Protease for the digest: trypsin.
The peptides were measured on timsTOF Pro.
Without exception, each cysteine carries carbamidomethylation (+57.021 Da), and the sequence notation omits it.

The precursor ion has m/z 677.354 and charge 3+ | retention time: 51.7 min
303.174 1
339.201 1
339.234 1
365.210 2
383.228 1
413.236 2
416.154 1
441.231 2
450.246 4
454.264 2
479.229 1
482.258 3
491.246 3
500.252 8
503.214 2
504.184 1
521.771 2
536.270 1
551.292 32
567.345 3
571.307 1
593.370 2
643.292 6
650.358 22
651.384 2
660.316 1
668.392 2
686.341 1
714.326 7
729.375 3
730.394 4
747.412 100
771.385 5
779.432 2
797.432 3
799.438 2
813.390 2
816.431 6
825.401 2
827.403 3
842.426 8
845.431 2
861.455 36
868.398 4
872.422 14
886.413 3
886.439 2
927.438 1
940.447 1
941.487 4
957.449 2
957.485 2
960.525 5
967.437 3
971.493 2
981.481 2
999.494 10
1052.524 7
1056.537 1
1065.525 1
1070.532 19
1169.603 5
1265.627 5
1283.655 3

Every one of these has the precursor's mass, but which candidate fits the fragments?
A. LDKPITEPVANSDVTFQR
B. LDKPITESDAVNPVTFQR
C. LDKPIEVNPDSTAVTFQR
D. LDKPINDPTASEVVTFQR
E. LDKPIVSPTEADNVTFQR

Best fit: B

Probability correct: 99%
Explained peaks: 747.412 (y6); 861.455 (y7); 551.292 (y4); 650.358 (y5); 1070.532 (b10); 999.494 (b9); 500.252 (b9^2); 1052.524 (b10-H2O); 643.292 (PITESD internal); 1265.627 (b12-H2O); 1169.603 (b11); 960.525 (y8); 730.394 (y6-NH3); 450.246 (y3); 491.246 (b9-H2O^2); 567.345 (b5); 1283.655 (b12); 797.432 (b7); 454.264 (b4); 981.481 (b9-H2O); 668.392 (b6); 365.210 (y6-H2O^2); 779.432 (b7-H2O); 441.231 (PITE internal); 339.201 (b3-H2O); 303.174 (y2)